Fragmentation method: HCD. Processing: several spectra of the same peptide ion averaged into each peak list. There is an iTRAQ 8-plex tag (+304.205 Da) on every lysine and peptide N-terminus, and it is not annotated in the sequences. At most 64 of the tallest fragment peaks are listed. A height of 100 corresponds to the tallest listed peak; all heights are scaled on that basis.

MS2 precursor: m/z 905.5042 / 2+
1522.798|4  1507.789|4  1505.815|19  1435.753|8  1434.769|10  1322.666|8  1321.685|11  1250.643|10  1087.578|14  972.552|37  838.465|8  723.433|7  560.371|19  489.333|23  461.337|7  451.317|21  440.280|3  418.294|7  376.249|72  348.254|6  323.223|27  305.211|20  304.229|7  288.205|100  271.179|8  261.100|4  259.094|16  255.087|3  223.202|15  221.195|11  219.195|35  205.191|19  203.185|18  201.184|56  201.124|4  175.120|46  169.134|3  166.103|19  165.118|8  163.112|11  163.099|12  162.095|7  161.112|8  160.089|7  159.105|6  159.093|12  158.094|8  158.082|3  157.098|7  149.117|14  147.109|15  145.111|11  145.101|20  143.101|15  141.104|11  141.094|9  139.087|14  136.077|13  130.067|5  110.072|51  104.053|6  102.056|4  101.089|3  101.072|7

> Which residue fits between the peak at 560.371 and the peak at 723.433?
Between the peaks lies a gap of 163.062, matching tyrosine (Y), for which the residue mass is 163.063.

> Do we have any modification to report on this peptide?
Yes (deamidation on N5).

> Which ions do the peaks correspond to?
175.120 (y1 +R), 288.205 (y2 +L), 972.552 (y9), 1087.578 (y10 +N(+0.98)), 1250.643 (y11 +Y), 1321.685 (y12 +A), 1434.769 (y13 +L), 376.249 (b1 +A), 489.333 (b2 +L), 560.371 (b3 +A), 723.433 (b4 +Y), 838.465 (b5 +N(+0.98)), 1522.798 (b12), 158.094 (y1-NH3), 271.179 (y2-NH3), 348.254 (a1), 461.337 (a2), 136.077 (imm. Y), 305.211 (intact tag), 1435.753 (y13 iso1)

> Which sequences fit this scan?
ALAYN(+0.98)GNLTALDLR [99%]

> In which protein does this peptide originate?
Outer membrane protein assembly factor BamB (bamB, P77774), residues 260 to 273.

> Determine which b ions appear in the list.
b1, b2, b3, b4, b5 and b12.

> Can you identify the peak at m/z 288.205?
The ion at m/z 288.205 is y2, corresponding to the last 2 residues (LR), charge 1+.